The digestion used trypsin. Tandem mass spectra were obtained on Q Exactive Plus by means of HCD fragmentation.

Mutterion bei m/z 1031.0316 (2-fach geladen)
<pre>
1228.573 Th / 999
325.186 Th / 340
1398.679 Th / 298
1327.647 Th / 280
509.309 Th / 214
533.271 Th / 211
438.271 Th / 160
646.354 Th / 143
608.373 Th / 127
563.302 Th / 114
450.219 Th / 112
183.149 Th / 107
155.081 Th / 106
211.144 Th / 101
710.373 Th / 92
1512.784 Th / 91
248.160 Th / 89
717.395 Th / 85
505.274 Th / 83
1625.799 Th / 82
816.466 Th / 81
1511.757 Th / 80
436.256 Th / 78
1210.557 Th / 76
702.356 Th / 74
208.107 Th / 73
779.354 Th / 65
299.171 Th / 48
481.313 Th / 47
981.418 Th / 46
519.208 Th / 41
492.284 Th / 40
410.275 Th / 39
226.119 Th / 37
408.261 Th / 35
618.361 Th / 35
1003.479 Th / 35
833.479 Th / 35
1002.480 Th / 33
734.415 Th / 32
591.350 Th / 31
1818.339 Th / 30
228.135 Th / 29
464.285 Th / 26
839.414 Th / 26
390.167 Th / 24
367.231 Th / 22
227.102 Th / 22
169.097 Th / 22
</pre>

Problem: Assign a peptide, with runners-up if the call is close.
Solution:
* GPAPLNLAVPEYEFLSDTK: almost certain

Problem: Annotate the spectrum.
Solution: 155.08: b(2)+, 169.10: internal PA, 183.15: internal PL-CO, 208.11: b(3)-H2O+, 211.14: internal PL, 226.12: b(3)+, 227.10: internal PE, 228.14: internal LN, 248.16: y(2)+, 299.17: internal NLA, 325.19: internal PLN, 390.17: internal PEY, 408.26: a(5)+, 436.26: b(5)+, 438.27: internal PLNL, 450.22: y(4)+, 509.31: internal PLNLA, 519.21: internal PEYE, 533.27: b(6)-NH3+, 563.30: y(5)+, 608.37: internal PLNLAV, 646.35: b(7)-NH3+, 710.37: y(6)+, 717.40: b(8)-NH3+, 734.42: b(8)+, 816.47: b(9)-NH3+, 833.48: b(9)+, 839.41: y(7)+, 1002.48: y(8)+, 1003.48: y(8)+ isotope, 1210.56: y(10)-H2O+, 1228.57: y(10)+, 1327.65: y(11)+, 1398.68: y(12)+, 1511.76: y(13)+, 1625.80: y(14)+

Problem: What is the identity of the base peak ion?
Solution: Ion: y(10)+. m/z: 1228.573. Corresponds to the last 10 residues (PEYEFLSDTK), charge 1+.